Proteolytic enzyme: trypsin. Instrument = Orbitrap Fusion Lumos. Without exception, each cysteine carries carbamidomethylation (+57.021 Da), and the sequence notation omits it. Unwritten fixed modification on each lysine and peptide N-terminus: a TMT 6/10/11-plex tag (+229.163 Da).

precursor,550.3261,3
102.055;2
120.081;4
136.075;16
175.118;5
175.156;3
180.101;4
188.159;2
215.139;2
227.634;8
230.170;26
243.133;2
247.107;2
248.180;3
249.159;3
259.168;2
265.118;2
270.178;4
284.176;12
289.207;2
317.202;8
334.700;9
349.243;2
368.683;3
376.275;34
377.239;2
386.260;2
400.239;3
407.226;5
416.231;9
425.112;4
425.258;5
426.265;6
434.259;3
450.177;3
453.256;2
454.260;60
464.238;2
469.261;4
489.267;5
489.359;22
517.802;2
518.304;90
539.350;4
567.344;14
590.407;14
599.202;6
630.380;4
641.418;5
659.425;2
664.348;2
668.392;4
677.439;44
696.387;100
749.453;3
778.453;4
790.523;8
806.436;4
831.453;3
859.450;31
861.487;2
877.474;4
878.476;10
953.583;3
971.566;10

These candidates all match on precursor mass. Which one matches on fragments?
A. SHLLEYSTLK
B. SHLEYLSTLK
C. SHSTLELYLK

B, which is SHLEYLSTLK.

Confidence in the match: 99%
Peaks accounted for: b4 at 696.387 | b2 at 454.260 | y4 at 677.439 | y1 at 376.275 | b5 at 859.450 | tag ion at 230.170 | y2 at 489.359 | immonium Y at 136.075 | y3 at 590.407 | b3 at 567.344 | b3(2+) at 284.176 | b1 at 317.202 | b2(2+) at 227.634 | y5 at 790.523 | a2 at 426.265 | a4 at 668.392 | a3 at 539.350 | a5 at 831.453 | y6 at 953.583 | int(TL) at 215.139 | a1 at 289.207 | int(LE) at 243.133 | immonium E at 102.055 | y4-H2O at 659.425